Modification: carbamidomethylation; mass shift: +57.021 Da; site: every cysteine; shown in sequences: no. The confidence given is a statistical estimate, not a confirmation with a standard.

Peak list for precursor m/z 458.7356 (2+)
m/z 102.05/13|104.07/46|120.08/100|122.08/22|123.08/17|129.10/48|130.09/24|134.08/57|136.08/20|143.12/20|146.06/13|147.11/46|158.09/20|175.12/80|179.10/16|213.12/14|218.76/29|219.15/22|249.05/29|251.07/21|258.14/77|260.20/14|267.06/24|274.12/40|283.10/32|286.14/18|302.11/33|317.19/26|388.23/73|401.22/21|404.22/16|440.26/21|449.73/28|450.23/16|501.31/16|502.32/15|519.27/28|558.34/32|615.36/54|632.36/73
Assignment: D[-18.0106]GFGGLAAAR
Confidence in the match: 0.85
Backbone bonds with an ion: 6 of 9
Source protein: Far upstream element-binding protein 3 (FUBP3, Q96I24)
Order not fixed by the main ion series: D1-F3
Ion assignments:
175.12 → y1
317.19 → y3
388.23 → y4
501.31 → y5
558.34 → y6
615.36 → y7
302.11 → b3
158.09 → y1-17
274.12 → a3
449.73 → precursor-18^2+
450.23 → precursor-17^2+
120.08 → imm F

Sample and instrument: Origin (species): Homo sapiens. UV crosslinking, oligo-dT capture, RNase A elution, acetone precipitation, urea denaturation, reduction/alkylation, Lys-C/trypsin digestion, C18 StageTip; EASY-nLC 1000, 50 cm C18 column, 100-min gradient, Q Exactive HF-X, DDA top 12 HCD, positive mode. The peptides come from proteins digested with trypsin. Fragment ions were generated by HCD.